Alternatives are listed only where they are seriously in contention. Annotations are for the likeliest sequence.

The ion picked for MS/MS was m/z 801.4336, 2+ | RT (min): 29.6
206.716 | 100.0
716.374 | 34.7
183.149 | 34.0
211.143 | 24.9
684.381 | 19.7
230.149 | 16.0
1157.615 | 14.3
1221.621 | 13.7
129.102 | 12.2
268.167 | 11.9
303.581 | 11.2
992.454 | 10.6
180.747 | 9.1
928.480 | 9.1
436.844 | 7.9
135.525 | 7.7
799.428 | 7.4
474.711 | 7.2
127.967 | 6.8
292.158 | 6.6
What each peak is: 268.17 [b3+], 684.38 [y12-CH4SO++], 716.37 [y12++], 799.43 [y7-CH4SO+], 992.45 [y8+], 1157.62 [y10-CH4SO+], 1221.62 [y10+]
Peptide matches:
1. VAPITKEDALEM[+15.9949]IR	90%
Chemical formula: C69H120N18O23S
Error: +2.0 ppm
Bond coverage: 4 of 13
Taxon: Pyrococcus furiosus
Precursor neutral mass: 1600.853 Da
Order taken from the database: V1-A2, T5-K6, E7-R14

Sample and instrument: The sample was sourced from Pyrococcus furiosus. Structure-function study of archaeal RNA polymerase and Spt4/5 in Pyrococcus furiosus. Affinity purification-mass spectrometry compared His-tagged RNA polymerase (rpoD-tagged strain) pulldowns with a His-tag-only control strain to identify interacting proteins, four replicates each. The sample: strain: HisOnly; material: His-tag affinity eluate from cell lysate; genotype: plasmid expressing 6xHis-tag only; treatment: pulldown bait: His-tag only (control); time: 12 hours growth; medium: half-strength SME with yeast extract, peptone, pyruvate; setting: 95 °C, anaerobic. The protease used was trypsin. Mass spectrometer: Q Exactive HF.